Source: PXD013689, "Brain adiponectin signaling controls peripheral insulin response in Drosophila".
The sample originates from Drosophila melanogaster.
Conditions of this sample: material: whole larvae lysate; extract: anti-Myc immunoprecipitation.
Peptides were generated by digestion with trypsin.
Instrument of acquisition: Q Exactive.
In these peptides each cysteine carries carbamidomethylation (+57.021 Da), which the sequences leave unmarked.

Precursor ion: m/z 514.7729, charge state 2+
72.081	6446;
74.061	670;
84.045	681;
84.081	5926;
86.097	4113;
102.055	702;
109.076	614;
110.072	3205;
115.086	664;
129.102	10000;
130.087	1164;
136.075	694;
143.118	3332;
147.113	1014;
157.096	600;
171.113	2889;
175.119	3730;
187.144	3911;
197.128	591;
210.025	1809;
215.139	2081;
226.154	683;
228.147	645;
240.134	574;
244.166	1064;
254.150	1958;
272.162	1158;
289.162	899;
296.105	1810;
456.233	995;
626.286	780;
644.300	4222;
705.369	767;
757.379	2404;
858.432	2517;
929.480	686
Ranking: {"VATLEPENR": 0.99}
Error: +1.4 ppm | Share of listed intensity explained: 59% | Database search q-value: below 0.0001 | Protein match: peptidylprolyl isomerase (zda, Q7K3D4) | Precursor neutral mass: 1027.531 Da
Assignments: 72.081 [imm(V)], 74.061 [imm(T)], 84.045 [imm(E-H2O)], 86.097 [imm(L/I)], 102.055 [imm(E)], 143.118 [a2], 171.113 [b2], 175.119 [y1], 187.144 [internal TL-CO], 197.128 [internal TL-H2O], 215.139 [internal TL], 244.166 [a3], 254.150 [b3-H2O], 272.162 [b3], 289.162 [y2], 456.233 [y8-H2O 2+], 626.286 [y5-H2O], 644.300 [y5], 757.379 [y6], 858.432 [y7]